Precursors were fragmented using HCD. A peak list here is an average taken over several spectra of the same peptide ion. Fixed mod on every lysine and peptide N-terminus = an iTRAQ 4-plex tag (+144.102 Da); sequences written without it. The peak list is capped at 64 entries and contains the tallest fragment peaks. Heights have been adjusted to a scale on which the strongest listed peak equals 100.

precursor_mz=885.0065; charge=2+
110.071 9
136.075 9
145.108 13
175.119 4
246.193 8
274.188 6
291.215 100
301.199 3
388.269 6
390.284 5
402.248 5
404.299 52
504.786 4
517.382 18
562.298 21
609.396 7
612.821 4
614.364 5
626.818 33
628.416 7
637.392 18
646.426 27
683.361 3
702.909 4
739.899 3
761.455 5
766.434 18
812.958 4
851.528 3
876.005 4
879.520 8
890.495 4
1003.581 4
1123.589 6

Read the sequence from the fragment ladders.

The neutral mass is 1767.998 Da for the 2+ precursor at m/z 885.0065.

y series (read from the C-terminus; start 19.018, water plus a proton):
y1 291.215: +272.197 = K(+144.10)
y2 404.299: +113.084 = L/I
y3 517.382: +113.083 = L/I
y4 646.426: +129.044 = E
y5 761.455: +115.029 = D
y6 890.495: +129.040 = E
y7 1003.581: +113.086 = L/I
Whole peptide (MH+) minus the last y ion: 765.42 = an open gap

Reading from the N-terminal end, the b series starts at a proton (1.007):
b(n) 637.392: +636.385 = an open gap
b(n) 766.434: +129.042 = E
b(n) 879.520: +113.086 = L/I
b(n) 1123.589: +244.069 = perhaps D + E, or M(+15.99) + P (order unknown)

From these steps alone: {636.385}ELEDELLK. Each L may be isoleucine.

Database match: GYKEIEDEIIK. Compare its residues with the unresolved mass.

(+144.10)-GYK(+144.10) accounts for the 636.385 gap (calc. 636.384).
Calculated mass 1767.998 Da; observed 1767.998 Da.

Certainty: almost certain
Fragment assignments:
* 291.22 = y1
* 404.30 = y2
* 517.38 = y3
* 646.43 = y4
* 761.46 = y5
* 890.50 = y6
* 1003.58 = y7
* 702.91 = y9(2+)
* 637.39 = b3
* 766.43 = b4
* 879.52 = b5
* 504.79 = b6(2+)
* 1123.59 = b7
* 562.30 = b7(2+)
* 626.82 = b8(2+)
* 683.36 = b9(2+)
* 739.90 = b10(2+)
* 274.19 = y1-NH3
* 628.42 = y4-H2O
* 609.40 = a3
* 851.53 = a5
* 876.01 = prec-H2O(2+)
* 402.25 = internal KE
* 136.08 = imm Y
* 145.11 = cleaved tag